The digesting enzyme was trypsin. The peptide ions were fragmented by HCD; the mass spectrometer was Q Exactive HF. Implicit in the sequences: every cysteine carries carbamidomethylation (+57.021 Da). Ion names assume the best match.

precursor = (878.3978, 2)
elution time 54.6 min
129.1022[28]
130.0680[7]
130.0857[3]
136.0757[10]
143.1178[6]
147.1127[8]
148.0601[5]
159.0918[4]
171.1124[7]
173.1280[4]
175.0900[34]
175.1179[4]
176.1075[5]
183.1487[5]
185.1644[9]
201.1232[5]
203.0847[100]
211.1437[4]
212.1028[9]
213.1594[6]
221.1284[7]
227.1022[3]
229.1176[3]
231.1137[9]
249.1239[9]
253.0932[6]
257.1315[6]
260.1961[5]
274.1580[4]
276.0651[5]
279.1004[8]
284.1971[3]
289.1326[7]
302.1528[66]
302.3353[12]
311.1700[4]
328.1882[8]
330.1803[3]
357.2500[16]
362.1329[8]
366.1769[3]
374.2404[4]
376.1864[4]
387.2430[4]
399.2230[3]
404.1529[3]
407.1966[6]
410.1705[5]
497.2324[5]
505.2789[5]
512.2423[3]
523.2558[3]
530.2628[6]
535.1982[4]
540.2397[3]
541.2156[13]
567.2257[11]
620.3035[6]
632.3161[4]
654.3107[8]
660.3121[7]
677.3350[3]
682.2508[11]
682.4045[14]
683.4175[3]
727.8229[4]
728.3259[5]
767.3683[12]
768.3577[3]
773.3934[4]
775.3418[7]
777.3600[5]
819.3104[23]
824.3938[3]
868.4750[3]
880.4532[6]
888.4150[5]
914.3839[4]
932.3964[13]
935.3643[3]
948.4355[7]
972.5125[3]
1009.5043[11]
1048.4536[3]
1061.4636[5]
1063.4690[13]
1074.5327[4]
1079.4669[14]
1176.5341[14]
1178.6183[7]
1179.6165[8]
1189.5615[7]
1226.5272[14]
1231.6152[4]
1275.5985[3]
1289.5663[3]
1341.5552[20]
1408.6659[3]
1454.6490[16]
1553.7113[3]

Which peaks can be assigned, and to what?
148.06: y1 +E; 279.10: y2 +M; 407.20: y3 +K; 567.23: y4 +C; 682.25: y5 +D; 819.31: y6 +H; 932.40: y7 +L; 1079.47: y8 +F; 540.24: y8++; 1226.53: y9 +F; 1341.56: y10 +D; 1454.65: y11 +L; 727.82: y11++; 1553.71: y12 +V; 777.36: y12++; 203.08: b2 +MA; 302.15: b3 +V; 530.26: b5 +LD; 677.34: b6 +F; 824.39: b7 +F; 1074.53: b9 +LH; 1189.56: b10 +D; 914.38: y7-H2O; 1061.46: y8-H2O; 768.36: y12-H2O++; 175.09: a2; 274.16: a3; 143.12: int(AV-CO); 171.11: int(AV); 185.16: int(VL-CO); 201.12: int(LD-CO); 213.16: int(VL); 229.12: int(LD); 253.09: int(HD); 276.07: int(DC); 284.20: int(AVL); 289.13: int(CK); 328.19: int(VLD); 366.18: int(LHD); 376.19: int(LDF); 399.22: int(AVLD); 410.17: int(DFF); 523.26: int(LDFF); 535.20: int(DCKM); 541.22: int(HDCK); 728.33: y11++ isotope

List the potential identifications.
MAVLDFFLHDCKME
Certainty: very strong

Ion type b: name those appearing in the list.
b2, b3, b5, b6, b7, b9 and b10.

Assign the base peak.
mz=203.0847; ion=b2; description=the first 2 residues (MA), charge 1+

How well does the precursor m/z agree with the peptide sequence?
Calc. m/z 878.3988, error -1.1 ppm.